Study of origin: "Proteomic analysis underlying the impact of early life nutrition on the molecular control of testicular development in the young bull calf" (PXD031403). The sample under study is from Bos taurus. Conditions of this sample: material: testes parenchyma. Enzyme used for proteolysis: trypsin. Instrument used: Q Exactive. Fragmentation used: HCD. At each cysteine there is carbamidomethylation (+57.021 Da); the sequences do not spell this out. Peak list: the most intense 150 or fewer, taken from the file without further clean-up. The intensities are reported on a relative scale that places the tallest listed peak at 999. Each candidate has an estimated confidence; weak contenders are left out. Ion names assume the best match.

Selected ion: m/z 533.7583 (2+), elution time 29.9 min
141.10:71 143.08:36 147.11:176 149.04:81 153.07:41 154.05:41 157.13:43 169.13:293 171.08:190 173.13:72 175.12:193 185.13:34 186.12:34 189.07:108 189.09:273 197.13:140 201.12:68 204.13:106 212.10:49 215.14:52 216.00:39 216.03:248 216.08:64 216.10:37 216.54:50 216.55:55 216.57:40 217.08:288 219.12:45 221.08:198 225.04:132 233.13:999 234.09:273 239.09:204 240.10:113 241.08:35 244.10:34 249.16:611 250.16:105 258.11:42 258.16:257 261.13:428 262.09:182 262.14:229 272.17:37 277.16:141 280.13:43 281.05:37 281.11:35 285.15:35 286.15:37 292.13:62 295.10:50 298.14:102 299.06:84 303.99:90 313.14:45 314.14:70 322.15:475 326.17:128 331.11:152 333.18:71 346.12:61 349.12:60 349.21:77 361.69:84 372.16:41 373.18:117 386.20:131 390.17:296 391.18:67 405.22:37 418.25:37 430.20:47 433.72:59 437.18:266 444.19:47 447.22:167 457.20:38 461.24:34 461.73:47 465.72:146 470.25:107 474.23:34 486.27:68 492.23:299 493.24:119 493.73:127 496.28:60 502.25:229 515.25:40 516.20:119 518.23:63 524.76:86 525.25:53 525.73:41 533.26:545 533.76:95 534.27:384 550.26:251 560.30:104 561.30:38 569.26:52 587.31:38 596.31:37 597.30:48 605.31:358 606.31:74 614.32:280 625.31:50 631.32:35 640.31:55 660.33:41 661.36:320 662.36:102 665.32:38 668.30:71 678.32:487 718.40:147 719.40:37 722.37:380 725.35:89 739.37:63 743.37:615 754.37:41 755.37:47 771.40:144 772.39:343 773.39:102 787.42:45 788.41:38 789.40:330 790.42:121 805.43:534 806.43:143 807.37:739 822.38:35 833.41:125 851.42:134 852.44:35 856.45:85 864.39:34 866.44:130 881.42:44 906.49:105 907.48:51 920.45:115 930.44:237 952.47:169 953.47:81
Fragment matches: 147.11 y1+ | 262.14 y2+ | 391.18 y3+ | 492.23 y4+ | 605.31 y5+ | 718.40 y6+ | 805.43 y7+ | 906.49 y8+ | 262.09 b2+ | 349.12 b3+ | 787.42 y7-H2O+ | 788.41 y7-NH3+ | 331.11 b3-H2O+ | 444.19 b4-H2O+ | 234.09 a2+ | 524.76 parent-H2O++ | 525.25 parent-H2O++ M+1 | 606.31 y5+ M+1 | 719.40 y6+ M+1 | 806.43 y7+ M+1
Proposed peptide: CTSIITEDK, 99%
Chemical formula: C43H75N11O18S
Explained intensity: 15%
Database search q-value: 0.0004
Protein's organism: Bos taurus
Observed mass: 1065.502 Da